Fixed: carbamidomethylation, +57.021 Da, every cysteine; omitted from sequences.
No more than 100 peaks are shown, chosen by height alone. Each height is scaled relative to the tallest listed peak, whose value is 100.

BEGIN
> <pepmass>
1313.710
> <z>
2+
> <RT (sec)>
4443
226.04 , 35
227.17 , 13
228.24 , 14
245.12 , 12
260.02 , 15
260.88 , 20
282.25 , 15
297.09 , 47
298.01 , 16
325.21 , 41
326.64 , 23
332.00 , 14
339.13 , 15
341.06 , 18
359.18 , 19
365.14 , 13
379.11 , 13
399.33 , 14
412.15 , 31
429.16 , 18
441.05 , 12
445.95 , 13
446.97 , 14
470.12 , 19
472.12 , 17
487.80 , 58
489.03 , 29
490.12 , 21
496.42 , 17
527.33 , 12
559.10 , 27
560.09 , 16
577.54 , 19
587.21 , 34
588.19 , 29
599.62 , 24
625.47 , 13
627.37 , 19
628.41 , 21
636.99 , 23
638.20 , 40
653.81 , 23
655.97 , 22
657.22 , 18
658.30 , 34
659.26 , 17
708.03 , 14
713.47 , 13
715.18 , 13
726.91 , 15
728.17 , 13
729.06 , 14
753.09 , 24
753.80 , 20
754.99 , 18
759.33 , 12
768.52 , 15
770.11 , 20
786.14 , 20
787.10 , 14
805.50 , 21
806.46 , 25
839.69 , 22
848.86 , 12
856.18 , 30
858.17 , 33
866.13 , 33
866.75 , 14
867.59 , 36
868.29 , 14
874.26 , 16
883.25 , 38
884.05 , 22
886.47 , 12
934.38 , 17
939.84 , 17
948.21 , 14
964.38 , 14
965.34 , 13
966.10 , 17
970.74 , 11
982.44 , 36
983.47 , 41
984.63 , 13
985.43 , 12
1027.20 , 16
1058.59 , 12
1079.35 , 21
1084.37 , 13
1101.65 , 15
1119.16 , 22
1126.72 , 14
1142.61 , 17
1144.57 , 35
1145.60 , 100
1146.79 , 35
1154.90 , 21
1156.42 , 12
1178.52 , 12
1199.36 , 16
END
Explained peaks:
m/z 260.02: y2 +LK
m/z 359.18: y3 +V
m/z 587.21: y5 +VE
m/z 658.30: y6 +A
m/z 805.50: y7 +F
m/z 934.38: y8 +E
m/z 1144.57: y10 +PL
m/z 226.04: b3 +GPA
m/z 325.21: b4 +V
m/z 412.15: b5 +S
m/z 770.11: b8 +DEN
m/z 883.25: b9 +L
m/z 982.44: b10 +V
m/z 638.20: b7-H2O
m/z 964.38: b10-H2O
m/z 297.09: a4
m/z 659.26: y6 isotope
m/z 884.05: b9 isotope
Leading candidate: GPAVSDENLVTASGIAPLEFAVEVLK
ID confidence: near certain
Elemental formula: C118H192N28O39
Calculated mass: 2625.3901 Da
Explained intensity: 24%
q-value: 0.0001
Protein: Uncharacterized protease YoaZ (yoaZ, O34947)
Protein positions: 151-176
Measured neutral mass: 2625.405 Da
Order taken from the database: G1-A3, D6-N8, T11-A16, P17-L18, V22-E23, L25-K26

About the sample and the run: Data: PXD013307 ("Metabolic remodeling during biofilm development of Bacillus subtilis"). Organism: Bacillus subtilis subsp. subtilis NCIB 3610 = ATCC 6051 = DSM 10. Sample conditions: strain: NCIB 3610; material: pellicle biofilm cells; time: 32 h. The proteins underwent trypsin digestion. Fragmentation: HCD. Expect fragment mass errors of up to 0.5 m/z.